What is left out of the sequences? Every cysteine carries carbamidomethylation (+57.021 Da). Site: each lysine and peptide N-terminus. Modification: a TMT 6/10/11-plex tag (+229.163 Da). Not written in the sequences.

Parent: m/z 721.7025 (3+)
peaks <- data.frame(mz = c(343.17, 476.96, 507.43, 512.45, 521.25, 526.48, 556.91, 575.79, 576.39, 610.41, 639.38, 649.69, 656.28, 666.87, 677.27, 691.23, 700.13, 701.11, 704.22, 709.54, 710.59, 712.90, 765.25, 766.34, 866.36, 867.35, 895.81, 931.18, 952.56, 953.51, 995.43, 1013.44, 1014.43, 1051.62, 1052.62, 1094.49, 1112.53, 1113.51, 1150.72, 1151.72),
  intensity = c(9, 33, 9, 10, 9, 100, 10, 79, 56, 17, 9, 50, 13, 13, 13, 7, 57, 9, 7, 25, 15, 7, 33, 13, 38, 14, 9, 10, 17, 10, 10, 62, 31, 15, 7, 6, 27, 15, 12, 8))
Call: GPLLVQDVVFTDEM(ox)AHF
Assignment confidence: very high, 99%
Molecular formula: C96[13C]4H152N21[15N]O29S | Theoretical neutral mass: 2162.0921 Da | Precursor mass error: -3.0 ppm | Matched intensity: 83% | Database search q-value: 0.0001 | Observed mass: 2162.086 Da | Residues the ladder does not order: G1-L4, Q6-D7, D12-E13, H16-F17
Peak labels:
b7²⁺	476.96
y8²⁺	507.43
y4	521.25
b8²⁺	526.48
y9²⁺	556.91
b9²⁺	575.79
b4	610.41
b10²⁺	649.69
b11²⁺	700.13
b5	709.54
b5 13C	710.59
y6	765.25
y6 13C	766.34
y7	866.36
y7 13C	867.35
b14²⁺	895.81
b15²⁺	931.18
b7	952.56
b7 13C	953.51
y8-H2O	995.43
y8	1013.44
y8 13C	1014.43
b8	1051.62
b8 13C	1052.62
y9-H2O	1094.49
y9	1112.53
y9 13C	1113.51
b9	1150.72
b9 13C	1151.72

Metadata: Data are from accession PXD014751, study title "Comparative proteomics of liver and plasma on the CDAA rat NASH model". The sample was obtained from Rattus norvegicus. Conditions of this sample: strain: Han Wistar (RjHan:WI); time: 12 weeks on diet; diet: CDAA and CSAA animals mixed in one TMT plex. Protease for the digest: trypsin. The spectra come from Orbitrap Fusion Lumos, and fragmentation was by CID. Fragment masses are of low resolution, good to about 0.5 m/z.